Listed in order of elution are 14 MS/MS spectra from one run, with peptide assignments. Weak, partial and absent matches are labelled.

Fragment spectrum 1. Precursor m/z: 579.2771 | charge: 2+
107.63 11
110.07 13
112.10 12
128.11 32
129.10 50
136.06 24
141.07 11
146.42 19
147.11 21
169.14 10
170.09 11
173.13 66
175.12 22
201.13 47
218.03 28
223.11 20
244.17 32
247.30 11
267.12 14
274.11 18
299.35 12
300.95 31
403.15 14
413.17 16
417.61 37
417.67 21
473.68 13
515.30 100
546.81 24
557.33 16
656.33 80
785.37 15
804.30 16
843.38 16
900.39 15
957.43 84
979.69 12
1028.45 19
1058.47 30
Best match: VTGDEPGEEPK [confident]
Mass error: +12.8 ppm | Cleavages seen: 7 of 10 | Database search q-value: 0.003
Fragment matches:
129.10 y1-H2O
147.11 y1
173.13 a2
201.13 b2
244.17 y2
274.11 internal TGD
403.15 internal TGDE
413.17 internal EPGE
656.33 y6
785.37 y7
900.39 y8
957.43 y9
1058.47 y10

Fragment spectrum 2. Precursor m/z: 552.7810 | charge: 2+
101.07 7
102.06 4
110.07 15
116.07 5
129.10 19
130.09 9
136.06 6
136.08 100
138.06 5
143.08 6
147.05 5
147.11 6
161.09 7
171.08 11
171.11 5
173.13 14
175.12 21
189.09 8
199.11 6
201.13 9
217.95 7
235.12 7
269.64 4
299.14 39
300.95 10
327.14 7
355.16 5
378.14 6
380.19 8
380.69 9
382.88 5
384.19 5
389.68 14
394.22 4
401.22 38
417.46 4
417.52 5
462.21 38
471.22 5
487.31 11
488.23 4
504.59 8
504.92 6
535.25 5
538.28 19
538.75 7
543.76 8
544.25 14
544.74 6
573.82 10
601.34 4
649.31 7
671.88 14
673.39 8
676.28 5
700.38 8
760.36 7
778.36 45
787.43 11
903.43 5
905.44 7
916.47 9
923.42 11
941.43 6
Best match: STENWSRPK [likely]
Fragment matches:
102.06 Imm-E
129.10 y1-H2O
130.09 y1-NH3
147.11 y1
161.09 a2
171.08 b2-H2O
189.09 b2
394.22 y6++
471.22 b8-NH3++
487.31 y4
673.39 y5
787.43 y6
916.47 y7
941.43 b8-NH3

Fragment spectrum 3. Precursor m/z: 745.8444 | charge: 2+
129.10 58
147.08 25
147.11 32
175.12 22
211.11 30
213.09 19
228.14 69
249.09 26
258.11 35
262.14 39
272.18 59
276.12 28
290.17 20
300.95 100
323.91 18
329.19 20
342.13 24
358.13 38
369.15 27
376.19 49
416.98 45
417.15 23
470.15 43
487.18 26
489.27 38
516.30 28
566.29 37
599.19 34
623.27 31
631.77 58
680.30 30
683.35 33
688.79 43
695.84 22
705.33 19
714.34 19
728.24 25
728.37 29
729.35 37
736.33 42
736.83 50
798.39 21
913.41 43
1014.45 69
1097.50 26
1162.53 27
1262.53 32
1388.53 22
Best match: INTM(+15.99)TDDGHLNDK selected as M+1 [confident]
Cleavages seen: 11 of 12 | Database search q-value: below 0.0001
Fragment matches:
129.10 y1-H2O
147.11 y1
211.11 b2-NH3
228.14 b2
262.14 y2
329.19 b3
376.19 y3
489.27 y4
623.27 y11-NH3++
631.77 y11++
680.30 y12-NH3++
683.35 y6
688.79 y12++
736.33 p-H2O++
736.83 p-NH3++
798.39 y7
913.41 y8
1014.45 y9
1097.50 y10-CH4SO
1262.53 y11

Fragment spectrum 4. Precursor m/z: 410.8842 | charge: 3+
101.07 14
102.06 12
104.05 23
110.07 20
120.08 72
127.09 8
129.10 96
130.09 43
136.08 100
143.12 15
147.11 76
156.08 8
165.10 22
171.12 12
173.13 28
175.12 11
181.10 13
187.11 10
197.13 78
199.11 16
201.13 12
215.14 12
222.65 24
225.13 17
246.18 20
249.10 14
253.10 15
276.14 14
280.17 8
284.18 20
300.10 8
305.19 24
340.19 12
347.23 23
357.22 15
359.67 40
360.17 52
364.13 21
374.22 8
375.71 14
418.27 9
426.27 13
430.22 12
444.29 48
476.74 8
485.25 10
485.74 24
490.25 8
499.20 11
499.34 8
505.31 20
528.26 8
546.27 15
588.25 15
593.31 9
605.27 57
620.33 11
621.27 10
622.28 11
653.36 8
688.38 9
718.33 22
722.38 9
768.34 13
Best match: ELQHDYPTVK selected as M+1 [confident]
Cleavages seen: 6 of 9 | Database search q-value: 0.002
Fragment matches:
101.07 Imm-Q
102.06 a1
110.07 Imm-H
129.10 y1-H2O
130.09 y1-NH3
136.08 Imm-Y
147.11 y1
215.14 a2
222.65 y4++
225.13 b2-H2O
246.18 y2
347.23 y3
426.27 y4-H2O
430.22 y7++
444.29 y4
485.25 y8-H2O++
485.74 y8-NH3++
490.25 b4-H2O
605.27 b5-H2O
722.38 y6
768.34 b6-H2O

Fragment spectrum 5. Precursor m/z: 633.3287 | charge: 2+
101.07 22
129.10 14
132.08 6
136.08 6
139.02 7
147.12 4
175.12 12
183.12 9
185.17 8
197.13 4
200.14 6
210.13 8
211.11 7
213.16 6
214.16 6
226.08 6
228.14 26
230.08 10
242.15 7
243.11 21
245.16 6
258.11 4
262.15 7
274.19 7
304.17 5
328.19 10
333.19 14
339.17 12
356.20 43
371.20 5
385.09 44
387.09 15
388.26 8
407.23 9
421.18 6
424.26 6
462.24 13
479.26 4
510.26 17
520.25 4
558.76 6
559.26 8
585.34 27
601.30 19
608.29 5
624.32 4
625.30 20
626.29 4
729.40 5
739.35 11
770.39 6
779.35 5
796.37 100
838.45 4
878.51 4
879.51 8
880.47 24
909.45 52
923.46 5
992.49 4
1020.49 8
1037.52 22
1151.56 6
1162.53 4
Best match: INQLGNYEASR selected as M+1 [confident]
Cleavages seen: 10 of 10 | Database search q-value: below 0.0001
Fragment matches:
101.07 Imm-Q
136.08 Imm-Y
175.12 y1
200.14 a2
210.13 b2-H2O
211.11 b2-NH3
214.16 internal QL-CO
228.14 b2
242.15 internal QL
243.11 internal NQ
262.15 y2
333.19 y3
339.17 b3-NH3
356.20 b3
462.24 y4
510.26 y9-H2O++
625.30 y5
739.35 y6
779.35 y7-NH3
796.37 y7
909.45 y8
1020.49 y9-NH3
1037.52 y9
1151.56 y10

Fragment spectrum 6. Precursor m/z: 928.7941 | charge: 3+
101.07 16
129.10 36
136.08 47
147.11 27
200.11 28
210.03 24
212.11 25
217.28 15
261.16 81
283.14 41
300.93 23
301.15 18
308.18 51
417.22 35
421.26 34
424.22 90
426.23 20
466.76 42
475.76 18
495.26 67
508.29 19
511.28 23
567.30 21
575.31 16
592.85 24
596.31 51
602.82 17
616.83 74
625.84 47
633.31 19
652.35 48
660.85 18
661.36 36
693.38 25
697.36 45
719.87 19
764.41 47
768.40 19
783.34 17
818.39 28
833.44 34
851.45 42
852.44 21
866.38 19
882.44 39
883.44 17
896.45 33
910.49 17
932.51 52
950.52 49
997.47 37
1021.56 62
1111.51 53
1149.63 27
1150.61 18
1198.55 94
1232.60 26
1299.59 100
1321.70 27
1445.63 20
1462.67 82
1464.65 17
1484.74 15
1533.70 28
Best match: VAHISGQASVAQTAYTSNDNATTAYNK selected as M+1 [confident]
Cleavages seen: 23 of 26 | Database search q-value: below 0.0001 | From protein: Trypsin-like peptidase domain-containing protein (KII88_08840, A0AB35G202)
Fragment matches:
101.07 Imm-Q
129.10 y1-H2O
136.08 Imm-Y
147.11 y1
200.11 internal QA
261.16 y2
283.14 internal AQT-H2O
301.15 internal AQT
308.18 b3
417.22 b9-H2O++
421.26 b4
424.22 y3
426.23 b9++
466.76 b10-H2O++
475.76 b10++
495.26 y4
508.29 b5
511.28 b11++
575.31 b12++
596.31 y5
616.83 b13-H2O++
625.84 b13++
652.35 b14-H2O++
661.36 b14++
693.38 b7
697.36 y6
764.41 b8
768.40 y7
833.44 b9-H2O
851.45 b9
882.44 y8
932.51 b10-H2O
950.52 b10
997.47 y9
1021.56 b11
1111.51 y10
1149.63 b12
1198.55 y11
1299.59 y12
1321.70 b14
1445.63 y13-NH3
1462.67 y13
1533.70 y14

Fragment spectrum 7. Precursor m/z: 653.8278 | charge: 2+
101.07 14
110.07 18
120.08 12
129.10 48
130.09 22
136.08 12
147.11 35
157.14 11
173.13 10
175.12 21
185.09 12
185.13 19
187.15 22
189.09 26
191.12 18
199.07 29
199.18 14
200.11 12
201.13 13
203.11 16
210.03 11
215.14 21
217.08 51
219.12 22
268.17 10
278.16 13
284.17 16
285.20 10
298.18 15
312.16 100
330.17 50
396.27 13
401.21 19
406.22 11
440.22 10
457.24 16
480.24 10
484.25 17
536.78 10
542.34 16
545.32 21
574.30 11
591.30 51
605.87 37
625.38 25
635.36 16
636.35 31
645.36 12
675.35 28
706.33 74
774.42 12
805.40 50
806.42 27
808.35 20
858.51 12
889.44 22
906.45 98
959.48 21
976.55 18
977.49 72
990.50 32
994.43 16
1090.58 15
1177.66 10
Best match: DTLATVN(+0.98)GQQMK [confident]
Mass error: +13.4 ppm | Cleavages seen: 9 of 11 | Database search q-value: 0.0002 | From protein: LCP family protein (KII88_01235, A0AB35FXX9)
Fragment matches:
101.07 Imm-Q
129.10 y1-H2O
130.09 y1-NH3
147.11 y1
157.14 internal LA-CO
173.13 internal TV-CO
185.13 internal LA
187.15 internal TL-CO
189.09 a2
199.07 b2-H2O
201.13 internal TV
215.14 internal TL
217.08 b2
278.16 y2
312.16 b3-H2O
330.17 b3
401.21 b4
406.22 y3
480.24 y9-H2O++
484.25 b5-H2O
536.78 y10-H2O++
591.30 y5
706.33 y6
805.40 y7
906.45 y8
959.48 y9-H2O
977.49 y9

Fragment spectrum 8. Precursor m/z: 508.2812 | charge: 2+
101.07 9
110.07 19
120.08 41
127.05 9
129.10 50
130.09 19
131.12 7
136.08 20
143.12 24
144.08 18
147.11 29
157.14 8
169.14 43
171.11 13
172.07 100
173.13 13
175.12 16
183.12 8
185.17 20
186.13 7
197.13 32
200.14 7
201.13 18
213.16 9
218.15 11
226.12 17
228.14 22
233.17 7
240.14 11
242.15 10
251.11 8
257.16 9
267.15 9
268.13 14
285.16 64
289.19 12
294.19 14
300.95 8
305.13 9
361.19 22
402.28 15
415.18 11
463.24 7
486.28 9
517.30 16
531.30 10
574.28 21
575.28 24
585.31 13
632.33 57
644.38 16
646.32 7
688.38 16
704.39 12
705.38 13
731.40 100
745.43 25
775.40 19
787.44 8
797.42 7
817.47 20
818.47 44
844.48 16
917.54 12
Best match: NGIVN(+0.98)DLAAK [confident]
Mass error: +13.1 ppm | Cleavages seen: 8 of 9 | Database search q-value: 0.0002 | From protein: D-3-phosphoglycerate dehydrogenase (KII88_03670, A0AB35FYQ2)
Fragment matches:
129.10 y1-H2O
130.09 y1-NH3
144.08 a2
147.11 y1
172.07 b2
200.14 y2-H2O
201.13 y2-NH3
218.15 y2
257.16 a3
267.15 b3-H2O
268.13 b3-NH3
285.16 b3
289.19 y3
402.28 y4
517.30 y5
632.33 y6
731.40 y7
844.48 y8

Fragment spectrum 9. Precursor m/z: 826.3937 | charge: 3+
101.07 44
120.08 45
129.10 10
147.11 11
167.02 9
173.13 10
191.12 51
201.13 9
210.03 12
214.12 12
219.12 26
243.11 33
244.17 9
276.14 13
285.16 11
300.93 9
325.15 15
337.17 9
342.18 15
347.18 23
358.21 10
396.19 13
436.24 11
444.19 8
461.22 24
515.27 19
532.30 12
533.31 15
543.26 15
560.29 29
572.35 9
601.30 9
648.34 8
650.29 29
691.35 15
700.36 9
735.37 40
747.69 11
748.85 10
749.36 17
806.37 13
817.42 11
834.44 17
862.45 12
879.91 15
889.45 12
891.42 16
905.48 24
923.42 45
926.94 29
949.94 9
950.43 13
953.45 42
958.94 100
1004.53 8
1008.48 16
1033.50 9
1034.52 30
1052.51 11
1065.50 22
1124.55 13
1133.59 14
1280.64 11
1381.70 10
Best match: AFQNVASFDDTM(+15.99)VEAVSDETRK selected as M+1 [confident]
Cleavages seen: 18 of 21 | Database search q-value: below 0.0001 | From protein: Universal stress protein (KII88_08655, A0AB35G1F1)
Fragment matches:
101.07 Imm-Q
120.08 Imm-F
129.10 y1-H2O
147.11 y1
191.12 a2
214.12 internal NV
219.12 b2
243.11 internal QN
276.14 internal FQ
285.16 internal NVA
342.18 internal QNV
347.18 b3
461.22 b4
532.30 a5
533.31 y4
543.26 b5-NH3
560.29 b5
648.34 y5
691.35 y12++
735.37 y6
748.85 y13++
749.36 y13++ 13C
806.37 y14++
817.42 y7-NH3
834.44 y7
879.91 y15++
891.42 y16-CH4SO++
905.48 y8
923.42 y16++
926.94 y17-CH4SO++
949.94 y17-H2O++
950.43 y17-NH3++
958.94 y17++
1008.48 y18++
1033.50 y19-CH4SO++
1034.52 y9
1065.50 y19++
1133.59 y10
1280.64 y11

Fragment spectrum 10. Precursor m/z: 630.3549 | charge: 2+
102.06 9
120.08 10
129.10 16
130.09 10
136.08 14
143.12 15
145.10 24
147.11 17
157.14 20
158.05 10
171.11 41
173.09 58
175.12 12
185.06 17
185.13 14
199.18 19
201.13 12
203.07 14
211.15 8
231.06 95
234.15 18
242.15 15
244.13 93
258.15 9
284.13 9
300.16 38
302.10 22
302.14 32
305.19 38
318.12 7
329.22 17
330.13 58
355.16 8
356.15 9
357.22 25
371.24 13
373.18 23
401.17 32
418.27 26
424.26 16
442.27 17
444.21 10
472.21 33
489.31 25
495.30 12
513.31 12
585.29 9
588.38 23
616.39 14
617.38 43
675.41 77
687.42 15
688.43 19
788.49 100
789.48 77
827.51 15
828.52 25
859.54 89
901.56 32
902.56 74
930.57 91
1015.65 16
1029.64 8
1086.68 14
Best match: N(+0.98)DVAALSVAIASK [confident]
Mass error: +14.6 ppm | Cleavages seen: 11 of 12 | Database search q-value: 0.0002
Fragment matches:
129.10 y1-H2O
130.09 y1-NH3
143.12 internal VA-CO
147.11 y1
157.14 internal AL-CO
171.11 internal VA
185.13 internal AL
201.13 internal LS
203.07 a2
231.06 b2
234.15 y2
242.15 internal VAA
258.15 internal SVA
302.14 a3
305.19 y3
330.13 b3
371.24 internal ALSV
401.17 b4
418.27 y4
444.21 a5
472.21 b5
489.31 y5
585.29 b6
588.38 y6
675.41 y7
859.54 y9
930.57 y10
1029.64 y11

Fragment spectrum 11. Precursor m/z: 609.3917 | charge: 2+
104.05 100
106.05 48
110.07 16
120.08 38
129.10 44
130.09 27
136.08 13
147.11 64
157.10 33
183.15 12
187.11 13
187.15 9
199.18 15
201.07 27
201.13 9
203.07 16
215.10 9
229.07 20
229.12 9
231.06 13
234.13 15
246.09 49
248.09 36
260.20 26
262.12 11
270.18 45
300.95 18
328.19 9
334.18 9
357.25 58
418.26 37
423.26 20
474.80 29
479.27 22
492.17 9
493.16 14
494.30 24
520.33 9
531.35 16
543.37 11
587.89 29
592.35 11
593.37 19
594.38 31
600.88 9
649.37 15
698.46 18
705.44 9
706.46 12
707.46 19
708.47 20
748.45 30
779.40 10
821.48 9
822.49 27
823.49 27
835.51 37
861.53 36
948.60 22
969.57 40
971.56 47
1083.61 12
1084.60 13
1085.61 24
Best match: (+43.01)-IILHEVIPIK [probable]
Mass error: +11.9 ppm | Cleavages seen: 9 of 9 | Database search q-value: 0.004
Fragment matches:
110.07 Imm-H
129.10 a1
130.09 y1-NH3
147.11 y1
157.10 b1
260.20 y2
270.18 b2
357.25 y3
418.26 y7++
474.80 y8++
479.27 internal LHEV
520.33 b4
531.35 y9++
600.88 p-NH3++
649.37 b5
698.46 y6
748.45 b6
835.51 y7
861.53 b7
948.60 y8

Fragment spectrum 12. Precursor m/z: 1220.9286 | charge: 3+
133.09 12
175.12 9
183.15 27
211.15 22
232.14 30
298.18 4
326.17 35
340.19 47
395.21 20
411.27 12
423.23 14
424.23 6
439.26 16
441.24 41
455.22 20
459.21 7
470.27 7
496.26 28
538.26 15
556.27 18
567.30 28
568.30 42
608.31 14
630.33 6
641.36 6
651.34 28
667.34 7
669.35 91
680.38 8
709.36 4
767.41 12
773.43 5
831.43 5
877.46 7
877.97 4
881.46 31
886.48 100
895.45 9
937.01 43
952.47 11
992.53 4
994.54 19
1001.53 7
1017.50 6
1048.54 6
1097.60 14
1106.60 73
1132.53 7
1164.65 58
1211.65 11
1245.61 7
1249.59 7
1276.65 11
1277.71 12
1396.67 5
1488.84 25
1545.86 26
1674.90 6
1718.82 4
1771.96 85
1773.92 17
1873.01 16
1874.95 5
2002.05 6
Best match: DKAPFAPVTFADGTTDQVWNTFGDQQMDLDVTK selected as M+2 [possible]; alternatively DKAPFAPVTFADGTTDQVWN(+0.98)TFGDQQMDLDVTK selected as M+1 [unlikely]
Fragment matches (first sequence):
630.33 b6
709.36 b7-H2O
1249.59 y11
1396.67 y12

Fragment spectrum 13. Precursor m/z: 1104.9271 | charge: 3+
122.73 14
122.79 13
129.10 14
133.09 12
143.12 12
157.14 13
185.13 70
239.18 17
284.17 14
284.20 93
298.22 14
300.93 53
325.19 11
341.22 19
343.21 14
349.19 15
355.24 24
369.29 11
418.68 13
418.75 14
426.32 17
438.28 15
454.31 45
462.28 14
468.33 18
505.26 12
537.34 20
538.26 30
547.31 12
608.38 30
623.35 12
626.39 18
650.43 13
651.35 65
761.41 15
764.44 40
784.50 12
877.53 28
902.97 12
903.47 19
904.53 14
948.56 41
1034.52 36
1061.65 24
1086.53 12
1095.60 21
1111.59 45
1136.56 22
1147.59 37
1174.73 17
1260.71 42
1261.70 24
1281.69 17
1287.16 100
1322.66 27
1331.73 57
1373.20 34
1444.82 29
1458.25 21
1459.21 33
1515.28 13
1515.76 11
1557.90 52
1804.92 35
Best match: IAVLGLTAPYMLTYPSLGWKPYDVDETIGK selected as M+1 [probable]
Cleavages seen: 11 of 29 | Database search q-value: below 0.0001
Fragment matches:
129.10 y1-H2O
157.14 a2
185.13 b2
284.20 b3
341.22 internal AVLG
454.31 b5
505.26 internal PYML
547.31 y5
650.43 b7-H2O
761.41 y7
902.97 y16++
903.47 y16++ 13C
1136.56 y10
1287.16 y22++
1322.66 y23++
1373.20 y24++
1458.25 y26++
1804.92 y16

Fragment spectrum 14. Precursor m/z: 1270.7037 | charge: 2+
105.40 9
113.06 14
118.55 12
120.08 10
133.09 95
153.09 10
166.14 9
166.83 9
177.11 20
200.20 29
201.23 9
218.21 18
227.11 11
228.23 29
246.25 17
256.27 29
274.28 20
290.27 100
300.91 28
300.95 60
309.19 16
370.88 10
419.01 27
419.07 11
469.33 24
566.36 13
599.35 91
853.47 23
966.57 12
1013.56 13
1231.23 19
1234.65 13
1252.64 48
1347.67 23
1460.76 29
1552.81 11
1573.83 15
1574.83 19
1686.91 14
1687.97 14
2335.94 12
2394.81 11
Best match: ALITDPEILILDDALSAVDALTEK selected as M+1 [likely]; alternatively VVDESGLRQFESLLIDM(+15.99)IFGKK [unlikely]
Fragment matches (first sequence):
853.47 b8
966.57 b9
1013.56 y19++
1234.65 y23++
1347.67 y13
1460.76 y14
1573.83 y15
1574.83 y15 13C
1686.91 y16

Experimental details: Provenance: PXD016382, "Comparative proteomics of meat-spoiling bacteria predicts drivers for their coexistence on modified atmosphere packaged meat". Proteins were subjected to digestion with trypsin. Measured on Q Exactive HF-X (HCD).